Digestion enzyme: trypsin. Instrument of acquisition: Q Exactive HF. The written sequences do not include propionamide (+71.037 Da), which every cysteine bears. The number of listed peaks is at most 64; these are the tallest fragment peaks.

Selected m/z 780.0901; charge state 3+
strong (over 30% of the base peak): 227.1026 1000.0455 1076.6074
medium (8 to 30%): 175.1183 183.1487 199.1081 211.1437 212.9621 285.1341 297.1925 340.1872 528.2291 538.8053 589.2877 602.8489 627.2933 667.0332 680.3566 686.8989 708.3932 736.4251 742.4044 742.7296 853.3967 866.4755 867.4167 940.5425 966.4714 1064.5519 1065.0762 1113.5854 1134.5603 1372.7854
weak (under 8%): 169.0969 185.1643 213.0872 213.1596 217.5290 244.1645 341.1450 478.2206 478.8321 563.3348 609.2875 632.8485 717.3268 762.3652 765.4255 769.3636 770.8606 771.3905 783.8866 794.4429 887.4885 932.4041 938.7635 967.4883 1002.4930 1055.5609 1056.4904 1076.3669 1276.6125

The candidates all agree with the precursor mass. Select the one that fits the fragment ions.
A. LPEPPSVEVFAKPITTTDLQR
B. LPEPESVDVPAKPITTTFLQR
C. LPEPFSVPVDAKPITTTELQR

B fits best.

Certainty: 0.99
Identified fragments:
  1076.6074 y9
  1000.0455 y18++
  227.1026 int PE
  866.4755 y7
  1372.7854 y12
  297.1925 int PAK
  183.1487 a2
  211.1437 b2
  736.4251 y13++
  966.4714 b9
  340.1872 b3
  667.0332 y18+++
  528.2291 int PESVD
  867.4167 b8
  686.8989 y12++
  538.8053 y9++
  199.1081 int PE-CO
  680.3566 b13++
  627.2933 int PESVDV
  1064.5519 y19++
  1134.5603 b11
  602.8489 y10++
  175.1183 y1
  1055.5609 y19-H2O++
  765.4255 y6
  563.3348 y4
  169.0969 int PA